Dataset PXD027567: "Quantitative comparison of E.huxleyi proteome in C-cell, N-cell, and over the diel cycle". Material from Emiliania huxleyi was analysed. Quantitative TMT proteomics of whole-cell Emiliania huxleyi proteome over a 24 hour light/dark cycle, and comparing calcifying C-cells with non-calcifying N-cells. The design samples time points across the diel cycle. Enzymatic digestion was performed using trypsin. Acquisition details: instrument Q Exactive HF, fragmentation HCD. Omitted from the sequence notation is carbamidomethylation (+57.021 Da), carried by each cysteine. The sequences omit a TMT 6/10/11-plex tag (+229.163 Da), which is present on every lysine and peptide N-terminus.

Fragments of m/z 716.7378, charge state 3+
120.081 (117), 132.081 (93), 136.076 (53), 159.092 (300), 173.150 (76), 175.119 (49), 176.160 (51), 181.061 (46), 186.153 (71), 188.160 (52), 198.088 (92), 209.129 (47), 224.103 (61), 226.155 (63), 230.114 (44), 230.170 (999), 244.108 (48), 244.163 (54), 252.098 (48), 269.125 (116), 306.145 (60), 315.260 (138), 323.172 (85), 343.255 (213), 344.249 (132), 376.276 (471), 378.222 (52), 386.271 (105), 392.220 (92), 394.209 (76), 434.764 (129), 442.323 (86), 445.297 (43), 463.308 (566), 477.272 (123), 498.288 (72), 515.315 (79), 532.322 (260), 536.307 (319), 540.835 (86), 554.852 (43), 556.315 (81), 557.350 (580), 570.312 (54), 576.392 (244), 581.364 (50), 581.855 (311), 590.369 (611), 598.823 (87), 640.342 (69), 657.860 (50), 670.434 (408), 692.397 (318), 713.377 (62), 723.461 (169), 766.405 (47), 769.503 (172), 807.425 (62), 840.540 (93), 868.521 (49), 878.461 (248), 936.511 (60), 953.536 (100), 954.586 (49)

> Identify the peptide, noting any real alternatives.
1. REPGNLGWGTQFLSK (99%)

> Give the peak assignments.
120.081  Imm-F
159.092  Imm-W
230.170  cleaved tag
269.125  internal PGN
376.276  y1
386.271  b1
392.220  b5 2+
445.297  y2-H2O
463.308  y2
477.272  b7 2+
498.288  b2-NH3
515.315  b2
570.312  b8 2+
576.392  y3
598.823  b9 2+
640.342  b10-H2O 2+
713.377  b11 2+
723.461  y4
766.405  b5-NH3
878.461  b14-NH3 2+
936.511  b7-NH3
953.536  b7

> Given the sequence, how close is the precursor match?
The calculated m/z equals 716.7370; accordingly, the error equals +1.0 ppm.